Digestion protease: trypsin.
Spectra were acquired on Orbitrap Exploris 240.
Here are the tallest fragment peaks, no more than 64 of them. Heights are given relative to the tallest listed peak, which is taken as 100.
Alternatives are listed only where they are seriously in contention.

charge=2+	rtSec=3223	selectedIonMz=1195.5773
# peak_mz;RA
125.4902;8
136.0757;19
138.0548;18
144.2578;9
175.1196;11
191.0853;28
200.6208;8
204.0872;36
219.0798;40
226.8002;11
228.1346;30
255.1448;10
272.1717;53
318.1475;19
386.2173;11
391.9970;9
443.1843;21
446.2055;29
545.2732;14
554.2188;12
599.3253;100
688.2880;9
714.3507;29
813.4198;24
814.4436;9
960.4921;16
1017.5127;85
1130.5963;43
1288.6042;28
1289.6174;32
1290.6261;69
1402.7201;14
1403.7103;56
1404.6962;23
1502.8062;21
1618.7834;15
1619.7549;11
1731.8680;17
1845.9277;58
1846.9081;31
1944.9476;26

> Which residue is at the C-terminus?
R (arginine).

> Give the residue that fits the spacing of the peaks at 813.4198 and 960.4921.
A residue mass of 147.0684, that of phenylalanine (F), matches the observed gap of 147.0723.

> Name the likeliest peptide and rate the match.
- SMVQVNNDVLC[Carbamidomethyl]LGFVDGGVNPR (prob. 0.99)

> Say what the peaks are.
y1+ at 175.1196, a2+ at 191.0853, b2+ at 219.0798, internal VQ at 228.1346, y2-NH3+ at 255.1448, y2+ at 272.1717, b3+ at 318.1475, y3+ at 386.2173, b4+ at 446.2055, b5+ at 545.2732, y6+ at 599.3253, y7+ at 714.3507, y8+ at 813.4198, y9+ at 960.4921, y10+ at 1017.5127, y11+ at 1130.5963, y12+ at 1290.6261, y13+ at 1403.7103, y16+ at 1731.8680, y18+ at 1944.9476

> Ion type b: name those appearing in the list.
b2, b3, b4 and b5.

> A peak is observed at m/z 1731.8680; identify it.
For m/z 1731.8680, the assignment is y16+: the last 16 residues (NDVLCLGFVDGGVNPR), charge 1+.

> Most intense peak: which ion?
That peak, m/z 599.3253, is y6+: the last 6 residues (GGVNPR), charge 1+.